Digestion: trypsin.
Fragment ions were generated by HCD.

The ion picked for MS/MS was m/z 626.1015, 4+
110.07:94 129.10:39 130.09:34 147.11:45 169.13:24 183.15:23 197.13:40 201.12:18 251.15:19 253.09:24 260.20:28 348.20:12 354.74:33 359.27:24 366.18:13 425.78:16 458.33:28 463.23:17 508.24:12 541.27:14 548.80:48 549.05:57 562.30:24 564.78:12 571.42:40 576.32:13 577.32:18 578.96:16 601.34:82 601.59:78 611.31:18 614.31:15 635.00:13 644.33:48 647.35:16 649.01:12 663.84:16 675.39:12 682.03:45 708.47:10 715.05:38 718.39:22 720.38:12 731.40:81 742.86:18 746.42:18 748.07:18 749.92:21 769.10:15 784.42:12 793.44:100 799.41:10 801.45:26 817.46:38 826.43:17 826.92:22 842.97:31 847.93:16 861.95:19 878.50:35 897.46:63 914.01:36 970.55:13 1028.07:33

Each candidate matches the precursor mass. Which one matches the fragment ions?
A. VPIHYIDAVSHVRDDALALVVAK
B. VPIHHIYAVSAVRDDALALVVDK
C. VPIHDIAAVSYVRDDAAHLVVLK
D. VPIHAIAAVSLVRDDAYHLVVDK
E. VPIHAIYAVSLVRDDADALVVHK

Option C. Looking at matched b and y ions, we get 6 for A, 6 for B, 29 for C, 6 for D and 6 for E.

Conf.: 0.99
Peak labels: 110.07 -> imm(H) | 129.10 -> y1-H2O | 130.09 -> y1-NH3 | 147.11 -> y1 | 169.13 -> a2 | 197.13 -> b2 | 251.15 -> int IH | 253.09 -> int HD | 260.20 -> y2 | 348.20 -> int PIH | 354.74 -> y6(2+) | 359.27 -> y3 | 366.18 -> int IHD | 425.78 -> y8(2+) | 458.33 -> y4 | 463.23 -> int PIHD | 548.80 -> y20(4+) | 549.05 -> y20(4+) iso1 | 562.30 -> b5 | 571.42 -> y5 | 576.32 -> int PIHDI | 601.34 -> y22(4+) | 601.59 -> y22(4+) iso1 | 644.33 -> b18(3+) | 647.35 -> int PIHDIA | 675.39 -> b6 | 682.03 -> b19(3+) | 708.47 -> y6 | 715.05 -> b20(3+) | 731.40 -> y20(3+) | 746.42 -> b7 | 748.07 -> b21(3+) | 749.92 -> y13(2+) | 769.10 -> y21(3+) | 793.44 -> y14(2+) | 801.45 -> y22(3+) | 817.46 -> b8 | 826.43 -> b15(2+) | 826.92 -> b15(2+) iso1 | 842.97 -> y15(2+) | 861.95 -> b16(2+) | 897.46 -> b17(2+) | 914.01 -> y17(2+) | 970.55 -> y18(2+) | 1028.07 -> y19(2+)